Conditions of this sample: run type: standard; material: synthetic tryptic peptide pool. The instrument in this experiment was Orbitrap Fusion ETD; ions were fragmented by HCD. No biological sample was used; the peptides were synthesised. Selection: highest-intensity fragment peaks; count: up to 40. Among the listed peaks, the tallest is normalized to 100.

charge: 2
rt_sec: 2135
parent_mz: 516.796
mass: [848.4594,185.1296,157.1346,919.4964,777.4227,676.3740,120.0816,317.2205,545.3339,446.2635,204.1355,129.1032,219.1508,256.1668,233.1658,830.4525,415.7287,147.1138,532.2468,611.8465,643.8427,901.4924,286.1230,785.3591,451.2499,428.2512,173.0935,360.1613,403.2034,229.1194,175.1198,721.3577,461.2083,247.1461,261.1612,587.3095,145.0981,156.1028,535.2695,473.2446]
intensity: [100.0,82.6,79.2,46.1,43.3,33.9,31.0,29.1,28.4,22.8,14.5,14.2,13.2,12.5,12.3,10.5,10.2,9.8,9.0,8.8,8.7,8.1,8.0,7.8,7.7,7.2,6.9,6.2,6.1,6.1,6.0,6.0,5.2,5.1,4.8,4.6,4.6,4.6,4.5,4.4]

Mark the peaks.
147.1138 = y1 +K | 204.1355 = y2 +G | 317.2205 = y3 +L | 446.2635 = y4 +E | 545.3339 = y5 +V | 676.3740 = y6 +M | 777.4227 = y7 +T | 848.4594 = y8 +A | 919.4964 = y9 +A | 185.1296 = b2 +LA | 256.1668 = b3 +A | 129.1032 = y1-18 | 428.2512 = y4-18 | 830.4525 = y8-18 | 415.7287 = y8-18^2+ | 901.4924 = y9-18 | 451.2499 = y9-18^2+ | 157.1346 = a2 | 145.0981 = internal-AT-28 | 173.0935 = internal-AT | 229.1194 = internal-VE | 360.1613 = internal-MVE | 403.2034 = internal-ATMV | 461.2083 = internal-TMVE | 473.2446 = internal-MVEL

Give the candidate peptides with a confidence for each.
* LAATMVELGK: firm

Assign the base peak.
The annotation at m/z 848.4594 is y8, which stands for the last 8 residues (ATMVELGK), charge 1+.